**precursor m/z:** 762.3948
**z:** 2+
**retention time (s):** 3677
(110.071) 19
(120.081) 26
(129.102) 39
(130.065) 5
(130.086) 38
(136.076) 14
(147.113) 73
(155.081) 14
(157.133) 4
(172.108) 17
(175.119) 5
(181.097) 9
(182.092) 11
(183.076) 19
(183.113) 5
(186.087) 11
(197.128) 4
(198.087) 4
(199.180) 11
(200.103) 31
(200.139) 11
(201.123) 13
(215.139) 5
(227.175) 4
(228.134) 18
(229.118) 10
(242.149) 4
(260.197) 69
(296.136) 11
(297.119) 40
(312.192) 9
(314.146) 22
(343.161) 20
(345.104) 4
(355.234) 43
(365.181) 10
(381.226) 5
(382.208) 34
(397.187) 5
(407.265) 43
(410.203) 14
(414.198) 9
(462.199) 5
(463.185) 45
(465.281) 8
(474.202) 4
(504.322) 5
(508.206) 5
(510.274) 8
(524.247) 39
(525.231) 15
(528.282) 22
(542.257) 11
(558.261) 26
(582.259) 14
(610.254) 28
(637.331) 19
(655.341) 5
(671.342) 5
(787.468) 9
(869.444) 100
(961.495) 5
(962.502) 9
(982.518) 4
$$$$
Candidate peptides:
- QANIDIPTLC[+47.9847]FLK	good, 90%
Modifications: trioxidation on C10
Molecular formula: C67H110N16O22S
Calculated mass: 1522.7701 Da
Mass error: +3.2 ppm
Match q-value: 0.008
Protein match: Hydrogenase, Fe-only (Cthe_0342, A3DCA1)
Location: 27-39
Species: Acetivibrio thermocellus
Precursor neutral mass: 1522.775 Da
Residues whose order the peaks leave open: Q1-A2, I4-D5, P7-T8
Fragment assignments: 120.081 (immonium F), 129.102 (y(1)-H2O), 130.086 (y(1)-NH3), 147.113 (y(1)), 172.108 (a(2)), 182.092 (b(2)-H2O), 183.076 (b(2)-NH3), 186.087 (internal-AN), 197.128 (internal-TL-H2O), 200.103 (b(2)), 200.139 (internal-NI-CO), 201.123 (internal-ID-CO), 215.139 (internal-TL), 228.134 (internal-NI), 229.118 (internal-ID), 260.197 (y(2)), 296.136 (b(3)-H2O), 297.119 (b(3)-NH3), 312.192 (internal-IPT), 314.146 (b(3)), 343.161 (internal-NID), 407.265 (y(3)), 410.203 (b(4)-NH3), 414.198 (internal-ANID), 463.185 (internal-PTLC[+47.9847]), 524.247 (b(5)-H2O), 525.231 (b(5)-NH3), 542.257 (b(5)), 558.261 (y(4)), 610.254 (internal-PTLC[+47.9847]F), 637.331 (b(6)-H2O), 655.341 (b(6)), 671.342 (y(5)), 869.444 (y(7))

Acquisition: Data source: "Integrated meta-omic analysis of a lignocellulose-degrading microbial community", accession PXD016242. Recorded for this sample: organism: SEM1b microbial consortium (Ruminiclostridium thermocellum, Coprothermobacter proteolyticus, Methanothermobacter thermautotrophicus and others); material: cells from culture; medium: spruce cellulose medium; time: 13 h. The proteins had been digested by trypsin. Fragmentation was carried out by HCD, with Q Exactive as the instrument.